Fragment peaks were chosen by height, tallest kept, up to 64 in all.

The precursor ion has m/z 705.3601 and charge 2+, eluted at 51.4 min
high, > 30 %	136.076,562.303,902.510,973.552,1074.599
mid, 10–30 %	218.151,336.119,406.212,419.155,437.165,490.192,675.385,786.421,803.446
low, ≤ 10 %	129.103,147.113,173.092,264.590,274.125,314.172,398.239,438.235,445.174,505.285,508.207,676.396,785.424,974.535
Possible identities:
* N(deam)GYTAVQLGVGMAK [confident]
PTMs: deamidation on N1; Elemental formula: C61H100N16O20S; Calculated monoisotopic mass: 1408.7021 Da; Precursor error: +2.5 ppm; Explained intensity: 91%; Bond coverage: 10 of 13; Protein's organism: Brucella abortus; Measured neutral mass: 1408.706 Da
Ion assignments:
136.076 → imm Y
902.510 → y9
562.303 → y6
1074.599 → y11
973.552 → y10
803.446 → y8
786.421 → y8-NH3
406.212 → y4
675.385 → y7
218.151 → y2
490.192 → b5-H2O
419.155 → b4-H2O
336.119 → b3
437.165 → b4
508.207 → b5
505.285 → y5
147.113 → y1
173.092 → int. TA
129.103 → y1-H2O
398.239 → int. VQLG

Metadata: The specimen is from Brucella abortus. The proteins had been digested by trypsin. Data acquired on Q Exactive.